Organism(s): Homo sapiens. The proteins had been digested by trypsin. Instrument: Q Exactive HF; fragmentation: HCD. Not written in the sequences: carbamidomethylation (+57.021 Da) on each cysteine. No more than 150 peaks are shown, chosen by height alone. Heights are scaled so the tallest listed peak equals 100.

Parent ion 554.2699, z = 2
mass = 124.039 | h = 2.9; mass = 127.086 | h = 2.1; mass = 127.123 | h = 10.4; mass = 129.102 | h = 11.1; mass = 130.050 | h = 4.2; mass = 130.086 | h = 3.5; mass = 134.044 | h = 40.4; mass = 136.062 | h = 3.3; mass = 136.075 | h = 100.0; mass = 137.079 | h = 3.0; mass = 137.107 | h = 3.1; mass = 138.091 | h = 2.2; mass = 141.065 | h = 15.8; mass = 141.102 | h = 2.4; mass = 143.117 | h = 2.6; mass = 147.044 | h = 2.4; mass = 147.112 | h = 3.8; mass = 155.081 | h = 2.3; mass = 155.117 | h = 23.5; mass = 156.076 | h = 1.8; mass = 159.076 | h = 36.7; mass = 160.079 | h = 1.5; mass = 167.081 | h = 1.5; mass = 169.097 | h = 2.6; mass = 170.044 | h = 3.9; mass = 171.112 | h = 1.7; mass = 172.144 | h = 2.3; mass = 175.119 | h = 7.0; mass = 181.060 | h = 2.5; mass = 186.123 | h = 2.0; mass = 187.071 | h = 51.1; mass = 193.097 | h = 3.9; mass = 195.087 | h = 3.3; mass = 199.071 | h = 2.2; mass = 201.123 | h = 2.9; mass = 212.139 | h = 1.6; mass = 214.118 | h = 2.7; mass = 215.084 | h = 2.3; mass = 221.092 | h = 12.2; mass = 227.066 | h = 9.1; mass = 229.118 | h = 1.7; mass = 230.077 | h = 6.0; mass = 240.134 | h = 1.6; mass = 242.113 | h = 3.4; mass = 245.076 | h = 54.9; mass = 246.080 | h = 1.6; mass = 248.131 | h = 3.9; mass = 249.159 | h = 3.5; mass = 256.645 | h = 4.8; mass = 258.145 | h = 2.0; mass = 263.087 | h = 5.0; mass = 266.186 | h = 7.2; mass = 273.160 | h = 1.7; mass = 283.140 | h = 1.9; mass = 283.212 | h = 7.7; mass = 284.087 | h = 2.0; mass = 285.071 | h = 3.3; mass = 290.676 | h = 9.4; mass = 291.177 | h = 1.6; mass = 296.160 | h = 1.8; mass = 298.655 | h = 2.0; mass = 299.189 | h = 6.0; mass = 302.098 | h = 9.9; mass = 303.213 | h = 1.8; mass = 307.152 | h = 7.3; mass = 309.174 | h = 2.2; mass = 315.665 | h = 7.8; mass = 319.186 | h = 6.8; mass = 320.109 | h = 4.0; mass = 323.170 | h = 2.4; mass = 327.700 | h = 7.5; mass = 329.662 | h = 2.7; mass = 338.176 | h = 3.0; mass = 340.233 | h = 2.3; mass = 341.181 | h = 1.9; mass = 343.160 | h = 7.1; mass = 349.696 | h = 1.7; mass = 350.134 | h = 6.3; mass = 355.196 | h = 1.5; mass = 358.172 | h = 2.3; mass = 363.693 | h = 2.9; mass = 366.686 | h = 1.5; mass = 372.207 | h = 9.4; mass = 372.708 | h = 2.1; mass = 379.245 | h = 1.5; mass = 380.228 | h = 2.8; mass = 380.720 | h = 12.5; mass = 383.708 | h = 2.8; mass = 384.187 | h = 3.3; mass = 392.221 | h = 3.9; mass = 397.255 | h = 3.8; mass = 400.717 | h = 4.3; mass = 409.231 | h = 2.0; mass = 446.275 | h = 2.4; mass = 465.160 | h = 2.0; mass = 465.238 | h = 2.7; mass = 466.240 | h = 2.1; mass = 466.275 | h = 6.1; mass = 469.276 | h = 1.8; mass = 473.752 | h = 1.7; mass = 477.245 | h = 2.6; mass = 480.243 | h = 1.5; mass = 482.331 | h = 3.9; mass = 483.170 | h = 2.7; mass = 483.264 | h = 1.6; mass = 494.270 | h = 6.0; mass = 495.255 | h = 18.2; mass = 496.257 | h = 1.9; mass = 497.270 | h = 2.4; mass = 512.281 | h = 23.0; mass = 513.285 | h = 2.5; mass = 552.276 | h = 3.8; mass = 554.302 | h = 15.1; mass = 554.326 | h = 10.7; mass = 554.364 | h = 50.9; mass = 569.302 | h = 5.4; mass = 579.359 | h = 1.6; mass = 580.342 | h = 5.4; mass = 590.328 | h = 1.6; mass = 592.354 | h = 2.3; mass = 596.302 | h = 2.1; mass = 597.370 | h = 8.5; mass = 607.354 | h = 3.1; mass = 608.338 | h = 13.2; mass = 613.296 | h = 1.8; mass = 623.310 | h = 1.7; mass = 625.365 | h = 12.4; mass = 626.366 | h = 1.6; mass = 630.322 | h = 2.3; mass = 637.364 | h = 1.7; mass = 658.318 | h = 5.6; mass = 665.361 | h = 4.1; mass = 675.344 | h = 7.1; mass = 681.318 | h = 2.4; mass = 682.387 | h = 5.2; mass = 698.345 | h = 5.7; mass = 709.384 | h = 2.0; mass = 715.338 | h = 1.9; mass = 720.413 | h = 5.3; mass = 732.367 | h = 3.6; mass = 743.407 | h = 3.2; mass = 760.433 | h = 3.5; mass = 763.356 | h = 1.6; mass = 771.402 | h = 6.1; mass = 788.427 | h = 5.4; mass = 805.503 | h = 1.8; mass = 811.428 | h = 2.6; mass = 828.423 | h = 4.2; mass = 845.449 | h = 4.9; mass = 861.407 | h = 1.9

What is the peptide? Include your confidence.
1. (+26)-KKNDIYGED [90%]

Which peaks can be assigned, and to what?
  127.123 a1
  134.044 y1
  136.075 imm. Y
  137.079 imm. Y M+1
  155.117 b1
  159.076 int(GE-CO)
  160.079 int(GE-CO) M+1
  187.071 int(GE)
  193.097 int(YG-CO)
  201.123 int(DI-CO)
  221.092 int(YG)
  229.118 int(DI)
  230.077 int(ND)
  245.076 y2-H2O
  246.080 y2-H2O M+1
  248.131 b4-NH3++
  256.645 b4++
  263.087 y2
  266.186 b2-NH3
  283.212 b2
  302.098 y3-H2O
  320.109 y3
  343.160 int(NDI)
  350.134 int(YGE)
  358.172 int(KND)
  379.245 b3-H2O
  380.228 b3-NH3
  397.255 b3
  465.160 y4-H2O
  483.170 y4
  494.270 b4-H2O
  495.255 b4-NH3
  496.257 b4-NH3 M+1
  512.281 b4
  513.285 b4 M+1
  597.370 a5
  607.354 b5-H2O
  608.338 b5-NH3
  625.365 b5
  626.366 b5 M+1
  760.433 a6
  771.402 b6-NH3
  788.427 b6
  828.423 b7-NH3
  845.449 b7

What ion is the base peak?
mz=136.075; ion=imm. Y; description=the immonium ion of tyrosine